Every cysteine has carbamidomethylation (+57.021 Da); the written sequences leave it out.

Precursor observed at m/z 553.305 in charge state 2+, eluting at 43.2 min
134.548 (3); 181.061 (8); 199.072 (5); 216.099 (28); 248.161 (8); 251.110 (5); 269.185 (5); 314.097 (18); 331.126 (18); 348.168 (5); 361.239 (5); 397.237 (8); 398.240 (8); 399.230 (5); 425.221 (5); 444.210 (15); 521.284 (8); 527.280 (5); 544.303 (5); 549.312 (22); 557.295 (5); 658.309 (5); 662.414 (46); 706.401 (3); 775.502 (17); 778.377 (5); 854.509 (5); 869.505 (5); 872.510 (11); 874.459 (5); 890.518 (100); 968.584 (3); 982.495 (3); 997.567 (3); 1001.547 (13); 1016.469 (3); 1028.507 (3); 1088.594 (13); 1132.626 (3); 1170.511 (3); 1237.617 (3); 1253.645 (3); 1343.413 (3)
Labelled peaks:
248.161  y2 +TK
361.239  y3 +L
662.414  y6 +LTS
775.502  y7 +L
890.518  y8 +D
216.099  b2 +SQ
331.126  b3 +D
444.210  b4 +L
557.295  b5 +L
872.510  y8-H2O
1001.547  y9-NH3
199.072  b2-NH3
314.097  b3-NH3
544.303  parent-H2O 2+
Putative peptide: SQDLLTSLTK (99%)
Cleavages seen: 6 of 9
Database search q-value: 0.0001
Stretches of unproven order: S1-Q2, T6-S7, T9-K10

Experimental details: Proteins were digested with trypsin.